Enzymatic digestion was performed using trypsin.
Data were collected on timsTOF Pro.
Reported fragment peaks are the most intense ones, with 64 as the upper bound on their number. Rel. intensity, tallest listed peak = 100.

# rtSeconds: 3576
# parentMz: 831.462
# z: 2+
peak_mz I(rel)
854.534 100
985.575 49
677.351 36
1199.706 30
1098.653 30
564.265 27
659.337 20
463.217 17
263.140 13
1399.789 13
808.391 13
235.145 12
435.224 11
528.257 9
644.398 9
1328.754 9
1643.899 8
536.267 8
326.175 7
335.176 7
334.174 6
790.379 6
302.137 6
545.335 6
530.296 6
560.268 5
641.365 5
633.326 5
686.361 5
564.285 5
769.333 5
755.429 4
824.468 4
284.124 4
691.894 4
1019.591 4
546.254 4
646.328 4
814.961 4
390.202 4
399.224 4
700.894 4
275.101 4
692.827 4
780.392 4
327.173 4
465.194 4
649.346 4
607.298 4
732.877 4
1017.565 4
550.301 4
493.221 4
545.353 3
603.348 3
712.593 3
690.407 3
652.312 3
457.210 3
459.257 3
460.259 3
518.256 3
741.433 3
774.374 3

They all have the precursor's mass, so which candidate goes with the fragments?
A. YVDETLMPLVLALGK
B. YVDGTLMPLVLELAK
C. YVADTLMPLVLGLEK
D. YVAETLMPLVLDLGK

Choose D, YVAETLMPLVLDLGK. Ion types: b and y; matched: 2 for A, 2 for B, 4 for C and 14 for D.

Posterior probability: 0.99
What each peak is:
ion	m/z
y5	545.335
y6	644.398
y8	854.534
y9	985.575
y10	1098.653
y11	1199.706
y12	1328.754
y13	1399.789
b2	263.140
b3	334.174
b4	463.217
b5	564.265
b6	677.351
b7	808.391
y13-NH3 2+	691.894
b5-H2O	546.254
b6-H2O	659.337
b7-H2O	790.379
a2	235.145
a4	435.224
a5	536.267
a7	780.392
int AET-H2O	284.124
int AET	302.137
int LDLG	399.224